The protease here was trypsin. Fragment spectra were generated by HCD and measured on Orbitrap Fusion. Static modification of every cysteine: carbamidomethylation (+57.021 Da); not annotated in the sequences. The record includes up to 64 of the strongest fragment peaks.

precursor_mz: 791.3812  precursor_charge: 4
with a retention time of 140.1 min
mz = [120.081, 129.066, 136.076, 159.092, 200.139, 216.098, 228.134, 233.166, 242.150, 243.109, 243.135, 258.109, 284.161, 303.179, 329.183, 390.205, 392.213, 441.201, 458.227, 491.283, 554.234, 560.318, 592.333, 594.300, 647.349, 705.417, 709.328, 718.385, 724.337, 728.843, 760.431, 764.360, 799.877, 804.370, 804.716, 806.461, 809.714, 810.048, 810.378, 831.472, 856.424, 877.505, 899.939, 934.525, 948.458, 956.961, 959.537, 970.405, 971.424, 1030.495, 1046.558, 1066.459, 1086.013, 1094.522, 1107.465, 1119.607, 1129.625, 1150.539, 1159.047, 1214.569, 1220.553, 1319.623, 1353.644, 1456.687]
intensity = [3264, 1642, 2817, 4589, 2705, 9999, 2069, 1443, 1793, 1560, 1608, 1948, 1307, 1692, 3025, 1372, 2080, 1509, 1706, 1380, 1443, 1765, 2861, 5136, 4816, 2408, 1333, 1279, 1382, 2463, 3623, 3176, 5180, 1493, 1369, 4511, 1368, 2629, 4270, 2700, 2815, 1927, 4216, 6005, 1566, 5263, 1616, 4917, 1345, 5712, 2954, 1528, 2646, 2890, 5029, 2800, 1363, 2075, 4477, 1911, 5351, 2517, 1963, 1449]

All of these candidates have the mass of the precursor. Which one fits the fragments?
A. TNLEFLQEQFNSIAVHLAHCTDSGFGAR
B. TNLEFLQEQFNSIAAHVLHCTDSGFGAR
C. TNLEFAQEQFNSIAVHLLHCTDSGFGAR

B - TNLEFLQEQFNSIAAHVLHCTDSGFGAR. Matched b and y ions per candidate: 19 for A, 23 for B and 11 for C.

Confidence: confident, 99%
Fragment ions: 303.179 = y3; 594.300 = y6; 709.328 = y7; 810.378 = y8; 970.405 = y9; 1107.465 = y10; 554.234 = y10^2+; 1220.553 = y11; 1319.623 = y12; 1456.687 = y13; 728.843 = y13^2+; 764.360 = y14^2+; 799.877 = y15^2+; 856.424 = y16^2+; 899.939 = y17^2+; 956.961 = y18^2+; 1030.495 = y19^2+; 1094.522 = y20^2+; 1159.047 = y21^2+; 216.098 = b2; 329.183 = b3; 458.227 = b4; 718.385 = b6; 948.458 = y18-NH3^2+; 1086.013 = y20-NH3^2+; 1150.539 = y21-NH3^2+; 1214.569 = y22-NH3^2+; 441.201 = b4-NH3; 129.066 = internal GA; 200.139 = internal NL-CO; 228.134 = internal NL; 242.150 = internal LQ; 243.135 = internal LE; 258.109 = internal QE; 390.205 = internal LEF; 120.081 = Imm-F